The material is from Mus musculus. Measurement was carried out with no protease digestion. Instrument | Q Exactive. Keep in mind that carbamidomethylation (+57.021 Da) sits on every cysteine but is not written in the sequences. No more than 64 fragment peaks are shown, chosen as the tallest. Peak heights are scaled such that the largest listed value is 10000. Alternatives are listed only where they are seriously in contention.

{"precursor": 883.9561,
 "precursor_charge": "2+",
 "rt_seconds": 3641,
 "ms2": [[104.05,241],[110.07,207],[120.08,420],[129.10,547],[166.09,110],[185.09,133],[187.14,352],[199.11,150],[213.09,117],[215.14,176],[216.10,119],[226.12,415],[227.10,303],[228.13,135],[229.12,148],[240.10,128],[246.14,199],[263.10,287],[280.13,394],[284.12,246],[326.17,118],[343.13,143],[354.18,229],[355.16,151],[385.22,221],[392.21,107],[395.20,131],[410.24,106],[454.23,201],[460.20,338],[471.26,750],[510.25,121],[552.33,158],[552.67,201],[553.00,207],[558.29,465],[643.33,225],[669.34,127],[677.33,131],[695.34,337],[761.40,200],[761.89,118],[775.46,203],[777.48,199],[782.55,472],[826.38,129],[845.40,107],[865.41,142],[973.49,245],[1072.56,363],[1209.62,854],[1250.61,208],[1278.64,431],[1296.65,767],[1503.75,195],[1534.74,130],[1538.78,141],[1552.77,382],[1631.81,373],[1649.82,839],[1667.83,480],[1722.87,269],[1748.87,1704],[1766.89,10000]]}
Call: TISEEERKVHSPQQV (near certain)
Molecular formula: C74H123N23O27; Monoisotopic mass: 1765.8959 Da; Share of listed intensity explained: 63%; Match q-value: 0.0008; Protein match: Myosin light chain kinase, smooth muscle (Mylk, Q6PDN3); Position in protein: 925-939; Species: Mus musculus; Measured neutral mass: 1765.898 Da; Order not fixed by the main ion series: T1-I2, S3-R7, P12-Q13
Peak assignments:
| m/z | ion |
|---|---|
| 110.07 | imm. H |
| 187.14 | a2 |
| 215.14 | b2 |
| 228.13 | y2-H2O |
| 229.12 | y2-NH3 |
| 246.14 | y2 |
| 354.18 | internal PQQ |
| 454.23 | y4-NH3 |
| 471.26 | y4 |
| 558.29 | y5 |
| 677.33 | y6-H2O |
| 695.34 | y6 |
| 845.40 | b7 |
| 973.49 | b8 |
| 1072.56 | b9 |
| 1209.62 | b10 |
| 1278.64 | b11-H2O |
| 1296.65 | b11 |
| 1503.75 | b13-H2O |
| 1552.77 | y13 |
| 1631.81 | b14-H2O |
| 1649.82 | b14 |
| 1766.89 | parent |